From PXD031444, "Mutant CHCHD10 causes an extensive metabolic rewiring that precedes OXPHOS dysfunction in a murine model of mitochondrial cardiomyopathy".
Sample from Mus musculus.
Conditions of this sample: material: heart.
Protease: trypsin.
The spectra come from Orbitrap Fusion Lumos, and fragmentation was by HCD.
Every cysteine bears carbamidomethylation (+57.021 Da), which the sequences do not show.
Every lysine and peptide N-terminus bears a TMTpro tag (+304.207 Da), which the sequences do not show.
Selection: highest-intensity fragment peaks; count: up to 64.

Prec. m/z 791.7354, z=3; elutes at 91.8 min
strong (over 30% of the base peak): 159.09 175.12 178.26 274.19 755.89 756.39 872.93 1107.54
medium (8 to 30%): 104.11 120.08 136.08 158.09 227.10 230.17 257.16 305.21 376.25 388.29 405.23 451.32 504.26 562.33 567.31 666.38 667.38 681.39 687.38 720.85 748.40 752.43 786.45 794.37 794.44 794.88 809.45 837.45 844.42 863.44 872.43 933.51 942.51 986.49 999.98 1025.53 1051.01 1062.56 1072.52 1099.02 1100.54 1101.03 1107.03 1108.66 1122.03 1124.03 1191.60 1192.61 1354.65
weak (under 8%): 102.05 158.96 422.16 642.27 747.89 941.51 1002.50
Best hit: AWWDRYEEFVGLNEVR
Estimated confidence: 99%
Elemental formula: C104[13C]7H158N26[15N]2O30
Calculated mass: 2372.1874 Da
Protein: Mitochondrial potassium channel (Ccdc51, Q3URS9)
Protein's organism: Mus musculus
Observed mass: 2372.184 Da
Order taken from the database: L12-E14
Fragment assignments:
imm(E) 102.05
imm(F) 120.08
imm(Y) 136.08
y1-NH3 158.09
imm(W) 159.09
y1 175.12
y2-NH3 257.16
y2 274.19
tag ion 305.21
b1 376.25
int. YEE 422.16
b2 562.33
y6 687.38
b8(2+) 720.85
b3 748.40
y12(2+) 755.89
y12(2+)+i 756.39
y7 786.45
b9(2+) 794.37
b4 863.44
b11(2+) 872.43
y8 933.51
b5-NH3 1002.50
y9 1062.56
y10 1191.60
y10+i 1192.61
y11 1354.65